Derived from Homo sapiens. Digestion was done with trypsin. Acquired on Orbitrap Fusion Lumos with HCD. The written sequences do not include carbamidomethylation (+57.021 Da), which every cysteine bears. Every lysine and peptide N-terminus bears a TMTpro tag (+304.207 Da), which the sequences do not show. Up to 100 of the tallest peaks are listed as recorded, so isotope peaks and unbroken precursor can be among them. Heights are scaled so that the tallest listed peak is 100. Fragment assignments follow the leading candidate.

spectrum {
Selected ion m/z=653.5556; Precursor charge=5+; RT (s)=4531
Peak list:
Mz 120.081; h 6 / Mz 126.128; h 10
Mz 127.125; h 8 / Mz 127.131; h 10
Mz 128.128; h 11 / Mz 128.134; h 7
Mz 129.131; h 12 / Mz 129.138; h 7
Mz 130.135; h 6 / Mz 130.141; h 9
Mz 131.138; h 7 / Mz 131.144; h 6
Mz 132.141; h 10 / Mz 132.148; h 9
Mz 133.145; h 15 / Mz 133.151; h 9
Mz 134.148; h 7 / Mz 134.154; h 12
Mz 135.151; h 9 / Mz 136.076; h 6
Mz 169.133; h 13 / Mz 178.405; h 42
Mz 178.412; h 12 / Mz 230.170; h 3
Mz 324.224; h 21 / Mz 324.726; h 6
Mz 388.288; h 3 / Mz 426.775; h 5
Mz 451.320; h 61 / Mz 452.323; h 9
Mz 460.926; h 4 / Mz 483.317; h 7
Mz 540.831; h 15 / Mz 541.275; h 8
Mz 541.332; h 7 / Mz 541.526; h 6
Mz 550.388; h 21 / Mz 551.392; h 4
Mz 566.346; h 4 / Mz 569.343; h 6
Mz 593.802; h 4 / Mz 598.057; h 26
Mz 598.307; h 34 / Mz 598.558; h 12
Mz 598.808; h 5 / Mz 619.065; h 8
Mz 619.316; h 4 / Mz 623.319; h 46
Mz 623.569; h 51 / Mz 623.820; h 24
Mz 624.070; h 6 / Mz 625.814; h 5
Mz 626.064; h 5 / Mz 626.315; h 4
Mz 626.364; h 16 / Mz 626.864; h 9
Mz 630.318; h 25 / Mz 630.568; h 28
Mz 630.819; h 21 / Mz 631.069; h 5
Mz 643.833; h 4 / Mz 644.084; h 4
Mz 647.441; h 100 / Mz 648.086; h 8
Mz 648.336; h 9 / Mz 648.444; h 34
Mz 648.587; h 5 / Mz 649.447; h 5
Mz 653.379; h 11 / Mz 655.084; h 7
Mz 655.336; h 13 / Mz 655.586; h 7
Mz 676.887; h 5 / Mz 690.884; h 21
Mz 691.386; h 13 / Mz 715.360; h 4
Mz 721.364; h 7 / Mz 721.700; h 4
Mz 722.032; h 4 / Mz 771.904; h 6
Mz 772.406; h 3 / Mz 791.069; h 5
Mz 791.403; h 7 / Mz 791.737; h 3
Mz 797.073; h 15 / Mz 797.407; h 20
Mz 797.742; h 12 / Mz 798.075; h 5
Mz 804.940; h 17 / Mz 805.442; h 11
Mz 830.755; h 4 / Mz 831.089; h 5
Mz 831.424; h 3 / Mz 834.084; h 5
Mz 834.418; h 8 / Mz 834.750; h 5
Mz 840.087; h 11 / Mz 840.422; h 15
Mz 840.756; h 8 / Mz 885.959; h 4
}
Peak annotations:
451.320 → y1 +K
550.388 → y2 +V
647.441 → y3 +P
324.224 → y3^2
771.904 → y11^2
885.959 → y13^2 +DL
426.775 → b2^2 +DK
483.317 → b3^2 +L
540.831 → b4^2 +D
569.343 → b5^2 +G
626.364 → b6^2 +N
690.884 → b7^2 +E
804.940 → b9^2 +LD
126.128 → tag reporter
127.125 → tag reporter
127.131 → tag reporter
128.128 → tag reporter
128.134 → tag reporter
129.131 → tag reporter
129.138 → tag reporter
130.135 → tag reporter
130.141 → tag reporter
131.138 → tag reporter
131.144 → tag reporter
132.141 → tag reporter
132.148 → tag reporter
133.145 → tag reporter
133.151 → tag reporter
134.148 → tag reporter
134.154 → tag reporter
135.151 → tag reporter
324.726 → y3^2 iso1
452.323 → y1 iso1
541.332 → b4^2 iso1
551.392 → y2 iso1
626.864 → b6^2 iso1
648.444 → y3 iso1
649.447 → y3 iso2
691.386 → b7^2 iso1
772.406 → y11^2 iso1
805.442 → b9^2 iso1
Peptide matches:
1) DKLDGNELDLSLSDLNEVPVK plus a calcium ion in place of two protons (+37.947 Da), site not determined, probability 90%